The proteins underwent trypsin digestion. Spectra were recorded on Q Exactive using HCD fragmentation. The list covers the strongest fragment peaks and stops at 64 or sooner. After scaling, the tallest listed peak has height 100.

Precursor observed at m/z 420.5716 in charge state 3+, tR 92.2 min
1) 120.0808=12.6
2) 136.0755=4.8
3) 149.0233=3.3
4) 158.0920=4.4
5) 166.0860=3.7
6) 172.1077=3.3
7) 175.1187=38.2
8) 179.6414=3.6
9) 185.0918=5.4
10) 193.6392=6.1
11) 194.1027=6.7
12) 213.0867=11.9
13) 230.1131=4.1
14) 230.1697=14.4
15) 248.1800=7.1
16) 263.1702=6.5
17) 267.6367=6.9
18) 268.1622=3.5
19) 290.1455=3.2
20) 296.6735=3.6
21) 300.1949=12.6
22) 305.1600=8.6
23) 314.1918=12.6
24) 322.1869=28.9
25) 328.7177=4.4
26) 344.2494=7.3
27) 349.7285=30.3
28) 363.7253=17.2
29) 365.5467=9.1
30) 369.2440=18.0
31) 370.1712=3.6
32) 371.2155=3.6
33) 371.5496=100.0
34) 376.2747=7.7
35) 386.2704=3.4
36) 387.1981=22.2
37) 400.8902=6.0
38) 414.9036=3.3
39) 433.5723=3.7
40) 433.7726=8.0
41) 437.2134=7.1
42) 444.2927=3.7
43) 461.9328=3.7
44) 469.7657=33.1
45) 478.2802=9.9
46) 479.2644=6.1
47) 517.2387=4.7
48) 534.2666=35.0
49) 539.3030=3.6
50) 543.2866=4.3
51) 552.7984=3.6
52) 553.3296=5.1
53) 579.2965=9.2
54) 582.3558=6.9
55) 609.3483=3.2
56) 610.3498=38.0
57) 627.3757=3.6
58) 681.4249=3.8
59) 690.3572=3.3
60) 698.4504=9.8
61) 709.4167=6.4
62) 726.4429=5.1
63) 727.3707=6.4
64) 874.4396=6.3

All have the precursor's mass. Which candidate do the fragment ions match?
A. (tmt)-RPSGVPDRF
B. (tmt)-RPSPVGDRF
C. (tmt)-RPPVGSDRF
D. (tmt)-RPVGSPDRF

A, peptide (tmt)-RPSGVPDRF.

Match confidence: high
Annotated peaks:
ion	m/z
y1	166.0860
y2	322.1869
y3	437.2134
y4	534.2666
y4²⁺	267.6367
y6	690.3572
y8	874.4396
b1	386.2704
b1²⁺	193.6392
b4	627.3757
b4²⁺	314.1918
b5	726.4429
b5²⁺	363.7253
b7²⁺	469.7657
y2-NH3	305.1600
y4-NH3	517.2387
b3-NH3	553.3296
b4-NH3	610.3498
b5-NH3	709.4167
b8-NH3²⁺	539.3030
a5	698.4504
F immonium	120.0808
whole tag	230.1697